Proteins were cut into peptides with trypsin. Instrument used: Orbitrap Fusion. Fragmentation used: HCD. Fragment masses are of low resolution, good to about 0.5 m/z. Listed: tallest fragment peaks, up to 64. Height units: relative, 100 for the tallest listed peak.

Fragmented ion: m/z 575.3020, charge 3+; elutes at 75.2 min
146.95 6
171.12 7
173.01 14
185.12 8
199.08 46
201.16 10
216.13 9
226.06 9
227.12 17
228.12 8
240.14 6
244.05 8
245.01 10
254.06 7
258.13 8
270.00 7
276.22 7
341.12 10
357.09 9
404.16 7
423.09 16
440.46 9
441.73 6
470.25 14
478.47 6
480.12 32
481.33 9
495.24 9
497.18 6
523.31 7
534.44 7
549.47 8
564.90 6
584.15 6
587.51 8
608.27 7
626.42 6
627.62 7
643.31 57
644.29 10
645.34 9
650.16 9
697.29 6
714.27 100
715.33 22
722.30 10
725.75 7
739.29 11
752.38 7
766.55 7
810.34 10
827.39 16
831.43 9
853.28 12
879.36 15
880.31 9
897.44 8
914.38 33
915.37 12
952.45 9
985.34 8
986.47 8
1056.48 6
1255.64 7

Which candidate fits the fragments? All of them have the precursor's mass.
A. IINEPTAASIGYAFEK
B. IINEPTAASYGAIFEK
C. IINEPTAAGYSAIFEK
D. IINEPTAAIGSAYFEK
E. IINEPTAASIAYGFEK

Answer: E
Matched b and y ions: 15 for A, 14 for B, 12 for C, 12 for D and 18 for E.

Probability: 0.99
Matched peaks: [(146.95, "y1"), (199.08, "a2"), (227.12, "b2"), (258.13, "y2-H2O"), (276.22, "y2"), (341.12, "b3"), (423.09, "y3"), (440.46, "b9-H2O++"), (470.25, "b4"), (480.12, "y4"), (627.62, "y12++"), (643.31, "y5"), (644.29, "y5 isotope"), (697.29, "y6-NH3"), (714.27, "y6"), (715.33, "y6 isotope"), (722.30, "b7-NH3"), (739.29, "b7"), (810.34, "b8"), (827.39, "y7"), (879.36, "b9-H2O"), (880.31, "b9-H2O isotope"), (897.44, "b9"), (914.38, "y8"), (915.37, "y8 isotope"), (985.34, "y9"), (1056.48, "y10")]